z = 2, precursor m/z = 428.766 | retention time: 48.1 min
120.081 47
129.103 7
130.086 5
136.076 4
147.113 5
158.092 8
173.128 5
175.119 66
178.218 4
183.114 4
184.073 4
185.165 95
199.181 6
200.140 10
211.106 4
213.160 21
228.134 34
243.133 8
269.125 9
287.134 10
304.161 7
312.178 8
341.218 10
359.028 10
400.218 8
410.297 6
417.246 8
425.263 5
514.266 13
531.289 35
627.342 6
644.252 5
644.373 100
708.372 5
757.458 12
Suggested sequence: VILNIER (99%)
Molecular formula: C38H69N11O11
Intensity explained: 76%
Cleavages seen: 6 of 6
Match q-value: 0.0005
Protein match: DUF2594 family protein (PMI1453, B4EX88)
Position in protein: 40-46
Protein's organism: Proteus mirabilis
Precursor neutral mass: 855.517 Da
Order taken from the database: none
Peak identities:
120.081 47 none
129.103 7 none
130.086 5 none
136.076 4 none
147.113 5 none
158.092 8 y1-NH3
173.128 5 none
175.119 66 y1
178.218 4 none
183.114 4 none
184.073 4 none
185.165 95 a2
199.181 6 none
200.140 10 int. LN-CO
211.106 4 none
213.160 21 b2
228.134 34 int. LN
243.133 8 int. IE
269.125 9 none
287.134 10 y2-NH3
304.161 7 y2
312.178 8 none
341.218 10 int. ILN
359.028 10 none
400.218 8 y3-NH3
410.297 6 none
417.246 8 y3
425.263 5 none
514.266 13 y4-NH3
531.289 35 y4
627.342 6 y5-NH3
644.252 5 none
644.373 100 y5
708.372 5 none
757.458 12 y6

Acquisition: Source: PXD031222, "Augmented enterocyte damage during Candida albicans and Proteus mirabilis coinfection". Organisms in this study: Candida albicans and Proteus mirabilis HI4320. Recorded for this sample: strain: HI4320; medium: KBM cell culture medium; treatment: none (unconditioned medium); time: 5 h. Enzyme: trypsin. Analysis was carried out on Q Exactive HF.